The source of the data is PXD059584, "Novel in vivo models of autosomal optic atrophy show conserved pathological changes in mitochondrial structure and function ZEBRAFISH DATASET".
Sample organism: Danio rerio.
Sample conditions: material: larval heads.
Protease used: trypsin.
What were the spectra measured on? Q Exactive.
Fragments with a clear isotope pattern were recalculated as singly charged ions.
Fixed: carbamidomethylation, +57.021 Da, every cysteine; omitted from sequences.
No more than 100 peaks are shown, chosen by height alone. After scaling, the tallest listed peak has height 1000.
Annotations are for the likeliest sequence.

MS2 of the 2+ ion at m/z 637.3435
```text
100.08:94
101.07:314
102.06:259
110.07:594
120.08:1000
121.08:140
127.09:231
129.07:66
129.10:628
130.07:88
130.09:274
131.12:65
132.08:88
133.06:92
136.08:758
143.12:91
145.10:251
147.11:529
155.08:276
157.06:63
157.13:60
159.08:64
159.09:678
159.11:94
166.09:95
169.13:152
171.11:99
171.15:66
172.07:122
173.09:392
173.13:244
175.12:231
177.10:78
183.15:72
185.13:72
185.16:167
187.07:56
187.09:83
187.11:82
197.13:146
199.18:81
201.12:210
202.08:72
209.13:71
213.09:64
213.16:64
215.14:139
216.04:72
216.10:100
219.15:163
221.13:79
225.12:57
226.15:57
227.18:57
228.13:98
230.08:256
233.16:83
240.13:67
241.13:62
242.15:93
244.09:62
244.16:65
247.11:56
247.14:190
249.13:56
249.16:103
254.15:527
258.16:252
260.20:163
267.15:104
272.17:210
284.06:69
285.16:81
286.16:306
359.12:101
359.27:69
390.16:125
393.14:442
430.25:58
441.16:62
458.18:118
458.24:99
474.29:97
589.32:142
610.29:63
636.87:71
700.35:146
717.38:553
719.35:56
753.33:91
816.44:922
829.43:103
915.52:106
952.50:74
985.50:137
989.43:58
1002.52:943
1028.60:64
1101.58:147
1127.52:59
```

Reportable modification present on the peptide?
None to report.

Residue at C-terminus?
That is lysine (K).

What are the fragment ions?
101.07 = imm Q; 129.10 = y1-H2O; 130.09 = y1-NH3; 145.10 = a2; 147.11 = y1; 155.08 = b2-H2O; 159.09 = imm W; 173.09 = b2; 244.16 = a3; 254.15 = b3-H2O; 260.20 = y2; 286.16 = y5-H2O++; 359.12 = int. QDD; 359.27 = y3; 430.25 = a4; 458.24 = b4; 474.29 = y4; 589.32 = y5; 700.35 = y6-NH3; 717.38 = y6; 816.44 = y7; 985.50 = y8-NH3; 1002.52 = y8

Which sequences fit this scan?
* ATVWVQDDVLK [99%]

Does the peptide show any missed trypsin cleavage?
Count: 0.

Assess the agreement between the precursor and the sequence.
A theoretical m/z of 637.3430 puts the error at +0.8 ppm.